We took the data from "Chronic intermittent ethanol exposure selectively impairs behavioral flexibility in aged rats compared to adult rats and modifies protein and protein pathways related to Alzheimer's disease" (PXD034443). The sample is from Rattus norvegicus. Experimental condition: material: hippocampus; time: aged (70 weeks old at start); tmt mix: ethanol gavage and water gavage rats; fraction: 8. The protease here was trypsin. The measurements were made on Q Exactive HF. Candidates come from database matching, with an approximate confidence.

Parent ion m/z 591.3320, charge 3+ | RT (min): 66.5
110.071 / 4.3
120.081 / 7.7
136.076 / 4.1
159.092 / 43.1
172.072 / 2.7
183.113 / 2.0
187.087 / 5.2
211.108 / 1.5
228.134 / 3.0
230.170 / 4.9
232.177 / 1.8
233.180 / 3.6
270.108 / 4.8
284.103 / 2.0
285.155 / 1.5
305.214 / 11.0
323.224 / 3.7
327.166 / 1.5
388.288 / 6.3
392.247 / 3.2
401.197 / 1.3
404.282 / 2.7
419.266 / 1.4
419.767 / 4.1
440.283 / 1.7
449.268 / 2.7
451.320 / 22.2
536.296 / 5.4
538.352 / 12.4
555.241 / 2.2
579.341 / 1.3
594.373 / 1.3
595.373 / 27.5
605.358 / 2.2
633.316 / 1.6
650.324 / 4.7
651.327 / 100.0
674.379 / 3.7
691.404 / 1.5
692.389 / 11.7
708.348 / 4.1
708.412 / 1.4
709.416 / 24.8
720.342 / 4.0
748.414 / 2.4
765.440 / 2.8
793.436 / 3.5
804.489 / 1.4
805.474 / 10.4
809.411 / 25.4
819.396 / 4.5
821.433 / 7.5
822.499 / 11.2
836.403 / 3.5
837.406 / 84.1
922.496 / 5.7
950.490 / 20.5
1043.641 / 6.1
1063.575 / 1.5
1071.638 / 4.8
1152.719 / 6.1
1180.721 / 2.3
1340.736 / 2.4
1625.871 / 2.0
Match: (+304.21)-SGSDWILNGSK(+304.21)
Probability correct: 0.99
PTMs: a TMTpro tag on the N-terminus and a TMTpro tag on K11
Chemical formula: C66[13C]14H128N16[15N]4O24
Mass error: -1.1 ppm
Matched intensity: 77%
Protein's organism: Rattus norvegicus
Residues the ladder does not order: none
Assignments:
110.071 / 4.3 <?>
120.081 / 7.7 <?>
136.076 / 4.1 <?>
159.092 / 43.1 <immonium W>
172.072 / 2.7 <internal NG>
183.113 / 2.0 <?>
187.087 / 5.2 <?>
211.108 / 1.5 <?>
228.134 / 3.0 <internal LN>
230.170 / 4.9 <?>
232.177 / 1.8 <?>
233.180 / 3.6 <?>
270.108 / 4.8 <?>
284.103 / 2.0 <?>
285.155 / 1.5 <internal LNG>
305.214 / 11.0 <whole tag>
323.224 / 3.7 <?>
327.166 / 1.5 <?>
388.288 / 6.3 <?>
392.247 / 3.2 <b(1)>
401.197 / 1.3 <?>
404.282 / 2.7 <?>
419.266 / 1.4 <?>
419.767 / 4.1 <?>
440.283 / 1.7 <?>
449.268 / 2.7 <b(2)>
451.320 / 22.2 <y(1)>
536.296 / 5.4 <b(3)>
538.352 / 12.4 <y(2)>
555.241 / 2.2 <?>
579.341 / 1.3 <?>
594.373 / 1.3 <?>
595.373 / 27.5 <y(3)>
605.358 / 2.2 <?>
633.316 / 1.6 <b(4)-H2O>
650.324 / 4.7 <?>
651.327 / 100.0 <b(4)>
674.379 / 3.7 <?>
691.404 / 1.5 <y(4)-H2O>
692.389 / 11.7 <y(4)-NH3>
708.348 / 4.1 <?>
708.412 / 1.4 <?>
709.416 / 24.8 <y(4)>
720.342 / 4.0 <?>
748.414 / 2.4 <?>
765.440 / 2.8 <?>
793.436 / 3.5 <?>
804.489 / 1.4 <y(5)-H2O>
805.474 / 10.4 <y(5)-NH3>
809.411 / 25.4 <a(5)>
819.396 / 4.5 <b(5)-H2O>
821.433 / 7.5 <?>
822.499 / 11.2 <y(5)>
836.403 / 3.5 <?>
837.406 / 84.1 <b(5)>
922.496 / 5.7 <a(6)>
950.490 / 20.5 <b(6)>
1043.641 / 6.1 <?>
1063.575 / 1.5 <b(7)>
1071.638 / 4.8 <?>
1152.719 / 6.1 <?>
1180.721 / 2.3 <?>
1340.736 / 2.4 <?>
1625.871 / 2.0 <?>